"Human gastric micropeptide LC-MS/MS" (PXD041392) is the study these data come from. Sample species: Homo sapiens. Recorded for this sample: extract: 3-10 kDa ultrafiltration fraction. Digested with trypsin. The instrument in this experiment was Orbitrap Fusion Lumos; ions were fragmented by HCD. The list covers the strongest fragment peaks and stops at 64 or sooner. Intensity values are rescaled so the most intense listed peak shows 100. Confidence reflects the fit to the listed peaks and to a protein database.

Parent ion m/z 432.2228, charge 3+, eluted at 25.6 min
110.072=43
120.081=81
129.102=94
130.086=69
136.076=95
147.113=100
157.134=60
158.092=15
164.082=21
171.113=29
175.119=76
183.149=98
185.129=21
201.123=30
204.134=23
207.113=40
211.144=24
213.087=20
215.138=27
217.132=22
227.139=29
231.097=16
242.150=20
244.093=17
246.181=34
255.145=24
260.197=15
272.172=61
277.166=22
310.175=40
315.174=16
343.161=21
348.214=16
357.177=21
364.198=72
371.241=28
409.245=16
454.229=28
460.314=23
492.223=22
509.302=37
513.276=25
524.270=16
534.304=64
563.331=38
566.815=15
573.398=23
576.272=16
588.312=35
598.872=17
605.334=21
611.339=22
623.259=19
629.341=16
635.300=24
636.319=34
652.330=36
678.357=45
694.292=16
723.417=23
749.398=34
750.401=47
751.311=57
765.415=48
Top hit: (+26.02)-HLSPDGQYVPR - 0.85
Modified residues: an acetaldehyde adduct on the N-terminus
Calculated mass: 1293.6466 Da
Error: -0.0 ppm
Bond coverage: 8 of 10
Protein: Anterior gradient protein 2 homolog (AGR2, O95994)
Taxon: Homo sapiens
Precursor neutral mass: 1293.647 Da
Annotated peaks: 175.119: y1, 272.172: y2, 371.241: y3, 534.304: y4, 164.082: b1, 277.166: b2, 364.198: b3, 576.272: b5, 158.092: y1-NH3, 255.145: y2-NH3, 110.072: immonium H, 136.076: immonium Y